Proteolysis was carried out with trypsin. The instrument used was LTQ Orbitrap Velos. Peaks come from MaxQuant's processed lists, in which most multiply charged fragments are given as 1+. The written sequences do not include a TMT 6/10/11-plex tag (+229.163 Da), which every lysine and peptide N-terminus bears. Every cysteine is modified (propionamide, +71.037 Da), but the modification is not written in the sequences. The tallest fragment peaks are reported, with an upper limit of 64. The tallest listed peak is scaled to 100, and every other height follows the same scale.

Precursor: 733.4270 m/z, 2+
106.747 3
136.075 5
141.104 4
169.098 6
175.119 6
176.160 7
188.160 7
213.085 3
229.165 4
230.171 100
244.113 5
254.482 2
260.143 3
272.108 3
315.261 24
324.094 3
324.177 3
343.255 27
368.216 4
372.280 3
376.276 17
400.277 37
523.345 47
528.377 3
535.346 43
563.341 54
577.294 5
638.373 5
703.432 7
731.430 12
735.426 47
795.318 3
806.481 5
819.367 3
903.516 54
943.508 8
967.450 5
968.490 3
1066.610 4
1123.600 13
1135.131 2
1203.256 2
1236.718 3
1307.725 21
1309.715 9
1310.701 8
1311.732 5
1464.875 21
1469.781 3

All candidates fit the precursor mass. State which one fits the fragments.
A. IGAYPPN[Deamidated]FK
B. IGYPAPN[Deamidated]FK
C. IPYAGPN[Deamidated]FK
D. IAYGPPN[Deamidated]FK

IGYPAPN[Deamidated]FK, option B. Match counts for b and y ions: 10 for A, 12 for B, 9 for C and 9 for D.

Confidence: 99%
Annotation: 376.276 (y1), 523.345 (y2), 638.373 (y3), 735.426 (y4), 368.216 (y4^2+), 903.516 (y6), 1123.600 (y8), 343.255 (b1), 400.277 (b2), 563.341 (b3), 731.430 (b5), 943.508 (b7), 315.261 (a1), 372.280 (a2), 535.346 (a3), 703.432 (a5), 141.104 (internal-PA-CO), 169.098 (internal-PA), 136.075 (immonium Y), 230.171 (tag ion)